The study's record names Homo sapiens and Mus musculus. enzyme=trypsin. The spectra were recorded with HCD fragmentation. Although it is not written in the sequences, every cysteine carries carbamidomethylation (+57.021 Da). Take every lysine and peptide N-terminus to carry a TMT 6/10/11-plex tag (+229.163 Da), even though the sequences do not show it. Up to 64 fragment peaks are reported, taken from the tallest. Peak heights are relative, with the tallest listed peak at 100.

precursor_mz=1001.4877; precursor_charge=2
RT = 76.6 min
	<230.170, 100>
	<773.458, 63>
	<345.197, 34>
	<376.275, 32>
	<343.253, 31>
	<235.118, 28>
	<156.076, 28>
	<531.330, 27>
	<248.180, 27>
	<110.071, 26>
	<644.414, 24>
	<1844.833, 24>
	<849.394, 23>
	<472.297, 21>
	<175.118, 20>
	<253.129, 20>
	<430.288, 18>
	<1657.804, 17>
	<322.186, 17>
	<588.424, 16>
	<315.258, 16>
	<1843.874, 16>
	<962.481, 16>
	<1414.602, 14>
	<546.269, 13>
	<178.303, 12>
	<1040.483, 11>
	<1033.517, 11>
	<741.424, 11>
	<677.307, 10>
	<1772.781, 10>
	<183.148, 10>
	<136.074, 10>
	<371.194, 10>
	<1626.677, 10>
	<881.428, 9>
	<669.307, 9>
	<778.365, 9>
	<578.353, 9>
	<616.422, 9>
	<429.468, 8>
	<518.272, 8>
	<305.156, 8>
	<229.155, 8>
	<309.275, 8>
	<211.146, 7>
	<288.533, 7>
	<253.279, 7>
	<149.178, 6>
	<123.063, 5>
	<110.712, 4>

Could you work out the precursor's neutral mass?
With 1.00728 as the proton mass, (m/z − 1.00728) × 2 = 2000.961 Da.

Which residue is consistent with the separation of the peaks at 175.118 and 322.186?
Here the gap is 147.068, a match for phenylalanine (F) with its residue mass of 147.068.

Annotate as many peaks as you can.
175.118 = y1; 322.186 = y2; 669.307 = y5; 1040.483 = y9; 345.197 = b1; 546.269 = b3; 677.307 = b4; 778.365 = b5; 849.394 = b6; 962.481 = b7; 1033.517 = b8; 305.156 = y2-NH3; 518.272 = a3; 230.170 = intact tag

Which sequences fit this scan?
1) DNSMTAIATQASMEFR (prob. 0.90)

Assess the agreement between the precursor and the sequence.
Calculated m/z: 1001.4822; error: +5.5 ppm.

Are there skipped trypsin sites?
None.

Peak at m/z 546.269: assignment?
m/z 546.269 is identified as b3, representing the first 3 residues (DNS), charge 1+.